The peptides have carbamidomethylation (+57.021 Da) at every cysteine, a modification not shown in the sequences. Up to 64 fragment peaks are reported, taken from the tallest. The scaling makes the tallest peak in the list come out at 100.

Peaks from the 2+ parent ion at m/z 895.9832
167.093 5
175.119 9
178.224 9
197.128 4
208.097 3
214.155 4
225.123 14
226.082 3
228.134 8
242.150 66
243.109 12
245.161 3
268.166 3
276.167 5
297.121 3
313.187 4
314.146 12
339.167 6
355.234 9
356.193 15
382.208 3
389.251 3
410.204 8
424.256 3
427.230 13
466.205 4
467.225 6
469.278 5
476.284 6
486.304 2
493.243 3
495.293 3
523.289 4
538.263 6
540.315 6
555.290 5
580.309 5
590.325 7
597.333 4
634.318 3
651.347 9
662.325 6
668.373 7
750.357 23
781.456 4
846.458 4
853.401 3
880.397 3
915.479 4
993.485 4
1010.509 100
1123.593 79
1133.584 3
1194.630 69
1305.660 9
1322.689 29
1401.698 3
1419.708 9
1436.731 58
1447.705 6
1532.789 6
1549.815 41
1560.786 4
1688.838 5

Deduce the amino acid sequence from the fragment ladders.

From precursor m/z 895.9832 and charge 2+, the neutral mass comes to 1789.952 Da.

The y-ion series, read from the C-terminus, with a start of 19.018 (water plus a proton):
y1 175.119: +156.101 = R
y2 276.167: +101.048 = T
y3 389.251: +113.084 = L/I
y4 476.284: +87.033 = S
y5 590.325: +114.041 = N
y6 750.357: +160.032 = C(+57.02)
y8 1010.509: +260.152 = a mass that would fit F + L/I
y9 1123.593: +113.084 = L/I
y10 1194.630: +71.037 = A
y11 1322.689: +128.059 = Q
y12 1436.731: +114.042 = N
y13 1549.815: +113.084 = L/I
MH+ minus the last y ion: 241.14 = a mass that would fit L/I + Q

b series, reading in from the N-terminus, initial value a proton (1.007):
b2 242.150: +241.143 = a mass that would fit L/I + Q
b3 355.234: +113.084 = L/I
b4 469.278: +114.044 = N
b5 597.333: +128.055 = Q
b6 668.373: +71.040 = A
b7 781.456: +113.083 = L/I

That gives [gap 241.143]LNQAL[gap 260.152]CNSLTR; these steps do not settle the rest. L stands for leucine or isoleucine, which have the same mass.

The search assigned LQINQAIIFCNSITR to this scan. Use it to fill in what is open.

241.143: LQ, 241.143 by calculation
260.152: IF, 260.152 by calculation
Peptide mass: 1789.951 Da (calculated).

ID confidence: almost certain, 99%
Fragment assignments:
1010.509: y8
1123.593: y9
1194.630: y10
242.150: b2
1436.731: y12
1549.815: y13
1322.689: y11
750.357: y6
356.193: QIN internal
225.123: b2-NH3
427.230: INQA internal
314.146: NQA internal
243.109: NQ internal
175.119: y1
355.234: b3
1419.708: y12-NH3
651.347: b6-NH3
1305.660: y11-NH3
228.134: IN internal
668.373: b6
590.325: y5
1532.789: y13-NH3
476.284: y4
580.309: b5-NH3
276.167: y2
469.278: b4
781.456: b7
597.333: b5
214.155: a2
993.485: y8-NH3
313.187: QAI internal
389.251: y3
880.397: y7-NH3